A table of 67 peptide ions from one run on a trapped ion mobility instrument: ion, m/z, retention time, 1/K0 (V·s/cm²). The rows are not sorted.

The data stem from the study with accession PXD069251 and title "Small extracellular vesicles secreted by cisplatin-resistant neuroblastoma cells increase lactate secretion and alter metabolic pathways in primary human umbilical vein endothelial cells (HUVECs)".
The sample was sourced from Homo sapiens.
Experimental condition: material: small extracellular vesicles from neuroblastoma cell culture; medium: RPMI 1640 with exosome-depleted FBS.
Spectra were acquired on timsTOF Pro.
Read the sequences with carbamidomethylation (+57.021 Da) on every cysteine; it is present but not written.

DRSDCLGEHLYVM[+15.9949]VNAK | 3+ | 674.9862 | 25.6 min | 0.951
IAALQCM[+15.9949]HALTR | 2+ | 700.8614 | 17.3 min | 0.980
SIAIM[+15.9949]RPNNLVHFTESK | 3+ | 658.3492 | 26.5 min | 0.900
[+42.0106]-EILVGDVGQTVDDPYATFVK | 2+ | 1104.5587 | 52.7 min | 1.213
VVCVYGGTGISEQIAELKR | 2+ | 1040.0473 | 34.8 min | 1.283
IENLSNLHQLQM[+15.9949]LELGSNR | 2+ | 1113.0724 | 36.4 min | 1.224
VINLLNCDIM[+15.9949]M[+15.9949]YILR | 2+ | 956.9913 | 52.7 min | 1.156
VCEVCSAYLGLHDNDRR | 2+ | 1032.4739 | 21.4 min | 1.168
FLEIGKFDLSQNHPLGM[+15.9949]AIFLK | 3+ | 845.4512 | 46.7 min | 1.012
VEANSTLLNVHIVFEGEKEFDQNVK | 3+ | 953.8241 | 42.7 min | 1.146
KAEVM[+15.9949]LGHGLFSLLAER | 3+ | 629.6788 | 40.3 min | 0.843
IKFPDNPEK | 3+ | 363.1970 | 17.1 min | 0.689
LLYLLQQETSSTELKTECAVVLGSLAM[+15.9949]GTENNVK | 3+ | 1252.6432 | 51.9 min | 1.401
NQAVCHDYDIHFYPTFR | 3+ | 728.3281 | 32.1 min | 0.991
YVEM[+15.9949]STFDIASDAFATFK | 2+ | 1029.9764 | 50.2 min | 1.187
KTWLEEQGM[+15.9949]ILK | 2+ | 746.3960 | 29.5 min | 1.033
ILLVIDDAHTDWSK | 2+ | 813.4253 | 37.3 min | 1.081
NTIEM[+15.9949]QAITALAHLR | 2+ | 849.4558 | 43.6 min | 1.140
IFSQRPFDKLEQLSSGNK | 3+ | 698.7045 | 30.5 min | 0.864
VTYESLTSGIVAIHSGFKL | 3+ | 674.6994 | 47.1 min | 0.978
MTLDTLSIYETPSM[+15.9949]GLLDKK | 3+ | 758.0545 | 42.0 min | 0.970
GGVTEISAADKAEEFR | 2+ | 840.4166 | 23.7 min | 1.122
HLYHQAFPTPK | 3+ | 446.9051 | 14.6 min | 0.840
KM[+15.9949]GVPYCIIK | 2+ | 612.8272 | 20.9 min | 0.908
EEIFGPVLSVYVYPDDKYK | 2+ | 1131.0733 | 46.7 min | 1.293
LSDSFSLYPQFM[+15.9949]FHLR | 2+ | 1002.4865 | 47.1 min | 1.205
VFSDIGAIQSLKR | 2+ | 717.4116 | 30.1 min | 1.058
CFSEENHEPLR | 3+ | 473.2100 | 14.0 min | 0.805
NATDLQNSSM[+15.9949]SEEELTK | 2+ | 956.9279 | 19.6 min | 1.106
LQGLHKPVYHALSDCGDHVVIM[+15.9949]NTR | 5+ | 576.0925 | 21.3 min | 0.897
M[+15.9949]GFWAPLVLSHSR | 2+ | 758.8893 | 38.7 min | 1.068
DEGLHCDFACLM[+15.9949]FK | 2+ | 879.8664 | 36.5 min | 1.080
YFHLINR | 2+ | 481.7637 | 20.5 min | 0.827
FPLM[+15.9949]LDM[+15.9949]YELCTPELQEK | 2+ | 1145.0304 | 47.4 min | 1.226
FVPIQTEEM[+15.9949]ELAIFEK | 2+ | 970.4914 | 48.3 min | 1.222
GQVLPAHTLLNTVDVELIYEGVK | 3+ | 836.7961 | 51.2 min | 1.078
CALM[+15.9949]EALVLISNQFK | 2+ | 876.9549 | 57.1 min | 1.168
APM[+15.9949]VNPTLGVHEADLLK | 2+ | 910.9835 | 32.6 min | 1.122
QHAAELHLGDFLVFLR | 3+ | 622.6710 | 50.3 min | 0.895
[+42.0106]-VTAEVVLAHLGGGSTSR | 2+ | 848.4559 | 38.1 min | 1.122
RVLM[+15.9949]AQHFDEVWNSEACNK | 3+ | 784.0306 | 25.1 min | 0.918
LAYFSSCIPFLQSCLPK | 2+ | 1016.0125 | 52.7 min | 1.170
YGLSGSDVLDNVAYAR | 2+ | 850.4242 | 38.1 min | 1.111
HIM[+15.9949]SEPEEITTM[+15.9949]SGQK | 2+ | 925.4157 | 14.0 min | 1.101
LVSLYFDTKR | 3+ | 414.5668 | 28.1 min | 0.756
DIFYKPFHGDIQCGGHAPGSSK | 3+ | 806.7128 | 24.1 min | 0.968
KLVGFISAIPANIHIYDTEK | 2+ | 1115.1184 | 41.8 min | 1.236
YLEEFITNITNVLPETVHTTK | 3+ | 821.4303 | 53.4 min | 1.059
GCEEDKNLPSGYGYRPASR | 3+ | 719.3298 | 16.3 min | 0.944
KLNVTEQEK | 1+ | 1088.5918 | 9.5 min | 1.404
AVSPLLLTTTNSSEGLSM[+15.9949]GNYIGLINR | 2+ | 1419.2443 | 49.8 min | 1.385
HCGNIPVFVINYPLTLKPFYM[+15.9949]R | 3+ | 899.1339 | 49.4 min | 1.057
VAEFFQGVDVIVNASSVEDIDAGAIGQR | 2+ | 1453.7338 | 55.8 min | 1.398
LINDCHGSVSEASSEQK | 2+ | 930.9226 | 11.9 min | 1.122
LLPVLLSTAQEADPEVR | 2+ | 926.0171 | 44.8 min | 1.182
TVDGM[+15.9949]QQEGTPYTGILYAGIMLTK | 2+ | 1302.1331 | 53.3 min | 1.320
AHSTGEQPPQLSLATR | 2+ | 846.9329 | 20.6 min | 1.050
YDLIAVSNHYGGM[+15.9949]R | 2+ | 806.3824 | 25.8 min | 1.085
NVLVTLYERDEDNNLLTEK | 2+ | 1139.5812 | 39.0 min | 1.287
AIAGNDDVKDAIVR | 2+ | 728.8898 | 20.5 min | 1.028
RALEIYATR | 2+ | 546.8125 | 16.3 min | 0.885
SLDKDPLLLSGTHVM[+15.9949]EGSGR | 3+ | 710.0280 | 26.0 min | 0.985
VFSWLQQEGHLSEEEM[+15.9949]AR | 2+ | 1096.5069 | 33.8 min | 1.229
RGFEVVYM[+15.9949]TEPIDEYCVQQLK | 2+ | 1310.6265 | 38.4 min | 1.294
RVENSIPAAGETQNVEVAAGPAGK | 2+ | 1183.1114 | 23.1 min | 1.242
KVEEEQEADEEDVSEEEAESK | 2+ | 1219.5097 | 15.8 min | 1.159
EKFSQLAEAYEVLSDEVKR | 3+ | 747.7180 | 43.1 min | 0.987